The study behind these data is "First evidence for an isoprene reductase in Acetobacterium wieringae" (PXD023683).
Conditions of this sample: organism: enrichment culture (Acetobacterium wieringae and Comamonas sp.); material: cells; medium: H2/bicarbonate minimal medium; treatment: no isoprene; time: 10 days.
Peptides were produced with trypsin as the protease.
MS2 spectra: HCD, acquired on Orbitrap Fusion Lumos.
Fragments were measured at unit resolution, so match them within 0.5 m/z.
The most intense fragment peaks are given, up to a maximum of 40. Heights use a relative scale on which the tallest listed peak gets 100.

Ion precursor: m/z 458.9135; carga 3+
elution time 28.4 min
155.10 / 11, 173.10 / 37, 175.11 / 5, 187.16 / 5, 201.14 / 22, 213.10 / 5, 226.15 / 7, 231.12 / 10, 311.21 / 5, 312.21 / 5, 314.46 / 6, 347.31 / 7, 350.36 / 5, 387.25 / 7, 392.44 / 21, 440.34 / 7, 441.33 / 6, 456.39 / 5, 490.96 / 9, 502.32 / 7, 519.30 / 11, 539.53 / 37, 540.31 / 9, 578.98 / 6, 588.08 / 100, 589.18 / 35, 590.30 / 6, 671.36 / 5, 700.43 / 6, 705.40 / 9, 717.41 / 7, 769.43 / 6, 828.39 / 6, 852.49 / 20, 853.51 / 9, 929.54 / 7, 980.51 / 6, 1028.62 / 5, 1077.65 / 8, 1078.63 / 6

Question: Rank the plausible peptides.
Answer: AEPPKFSVGDTVK
Estimated confidence: almost certain
Other candidates: nothing close

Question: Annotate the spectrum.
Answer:
347.31 y(3)
519.30 y(5)
705.40 y(7)
852.49 y(8)
980.51 y(9)
490.96 y(9) 2+
1077.65 y(10)
539.53 y(10) 2+
588.08 y(11) 2+
392.44 y(11) 3+
201.14 b(2)
1028.62 b(10)
502.32 y(5)-NH3
578.98 y(11)-H2O 2+
173.10 a(2)
853.51 y(8) isotope
1078.63 y(10) isotope

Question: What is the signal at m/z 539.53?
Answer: m/z 539.53 corresponds to y(10) 2+, i.e. the last 10 residues (PKFSVGDTVK), charge 2+.

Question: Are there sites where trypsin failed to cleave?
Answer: Missed after K5; count 1.